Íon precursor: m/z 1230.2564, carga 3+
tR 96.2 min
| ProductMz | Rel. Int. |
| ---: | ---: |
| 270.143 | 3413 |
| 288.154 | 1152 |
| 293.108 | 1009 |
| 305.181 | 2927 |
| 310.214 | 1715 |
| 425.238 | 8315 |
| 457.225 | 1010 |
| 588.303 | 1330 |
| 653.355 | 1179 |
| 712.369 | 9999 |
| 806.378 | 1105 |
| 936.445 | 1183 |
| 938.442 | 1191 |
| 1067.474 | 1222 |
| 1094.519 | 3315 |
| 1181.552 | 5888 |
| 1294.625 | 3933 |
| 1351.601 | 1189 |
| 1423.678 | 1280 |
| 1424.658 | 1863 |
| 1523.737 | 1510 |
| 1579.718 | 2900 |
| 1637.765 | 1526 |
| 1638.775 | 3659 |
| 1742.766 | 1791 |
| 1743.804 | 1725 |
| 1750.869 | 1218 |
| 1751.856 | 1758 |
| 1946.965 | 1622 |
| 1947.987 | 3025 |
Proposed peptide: STVSSDKTMELDGVEYPVIDVEISSASHPFYTGK
Posterior probability: 0.90
Molecular formula: C162H250N38O58S
Precursor mass error: -0.8 ppm
Bonds covered: 14 of 33
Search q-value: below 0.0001
Source protein: Large ribosomal subunit protein bL31B (rpmE2, A0A4Y4B7S2)
Order not shown by the fragments: S1-V3, S4-T8, M9-G13, V14-E15, P17-V18, D20-V21, S25-A26, S27-H28, P29-Y31, T32-K34
Peak assignments:
y3: 305.181
y6: 712.369
y8: 936.445
y10: 1094.519
y11: 1181.552
y12: 1294.625
y13: 1423.678
y15: 1637.765
y16: 1750.869
y18: 1946.965
b3: 288.154
b8: 806.378
b13: 1351.601
b15: 1579.718
b16: 1742.766
b3-H2O: 270.143
internal-PVID: 425.238
internal-IDVE: 457.225

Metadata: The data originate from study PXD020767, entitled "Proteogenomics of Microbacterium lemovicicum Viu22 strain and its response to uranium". Sampled organism(s): Microbacterium sp. LEw-1055. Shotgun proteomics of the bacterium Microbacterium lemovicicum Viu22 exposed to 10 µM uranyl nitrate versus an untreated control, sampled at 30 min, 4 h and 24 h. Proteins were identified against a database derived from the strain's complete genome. Conditions of this sample: strain: Viu22. For digestion, trypsin was used. The spectra were recorded on Q Exactive HF.